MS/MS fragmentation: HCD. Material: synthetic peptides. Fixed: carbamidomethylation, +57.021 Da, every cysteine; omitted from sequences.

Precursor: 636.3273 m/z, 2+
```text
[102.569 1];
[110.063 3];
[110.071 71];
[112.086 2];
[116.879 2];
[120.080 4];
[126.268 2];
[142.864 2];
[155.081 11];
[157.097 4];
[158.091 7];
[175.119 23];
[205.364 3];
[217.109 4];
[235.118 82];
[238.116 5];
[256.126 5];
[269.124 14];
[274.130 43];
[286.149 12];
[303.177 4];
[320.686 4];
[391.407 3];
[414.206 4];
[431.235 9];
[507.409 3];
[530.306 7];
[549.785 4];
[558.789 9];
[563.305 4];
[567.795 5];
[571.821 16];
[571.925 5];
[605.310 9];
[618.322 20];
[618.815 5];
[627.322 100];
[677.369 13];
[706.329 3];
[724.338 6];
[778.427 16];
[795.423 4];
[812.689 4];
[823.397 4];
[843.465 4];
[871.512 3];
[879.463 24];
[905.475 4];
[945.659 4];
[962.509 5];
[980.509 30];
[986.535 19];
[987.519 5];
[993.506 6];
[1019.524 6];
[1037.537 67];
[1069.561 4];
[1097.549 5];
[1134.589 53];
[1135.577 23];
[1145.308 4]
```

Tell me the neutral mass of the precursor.
The neutral mass is 1270.640 Da, from (m/z − 1.00728) × 2.

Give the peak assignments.
175.119	y1
303.177	y2
431.235	y3
530.306	y4
677.369	y5
778.427	y6
879.463	y7
980.509	y8
1037.537	y9
1134.589	y10
567.795	y10²⁺
235.118	b2
1097.549	b10
158.091	y1-NH3
286.149	y2-NH3
414.206	y3-NH3
962.509	y8-H2O
1019.524	y9-H2O
558.789	y10-H2O²⁺
217.109	b2-H2O
274.130	b3-H2O
724.338	b7-H2O
823.397	b8-H2O
627.322	precursor-H2O²⁺
155.081	internal-PG
110.071	Imm-H
112.086	Imm-R-NH3
120.080	Imm-F

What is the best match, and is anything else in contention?
HPGTTTFVQQR
Confidence in the match: secure, 99%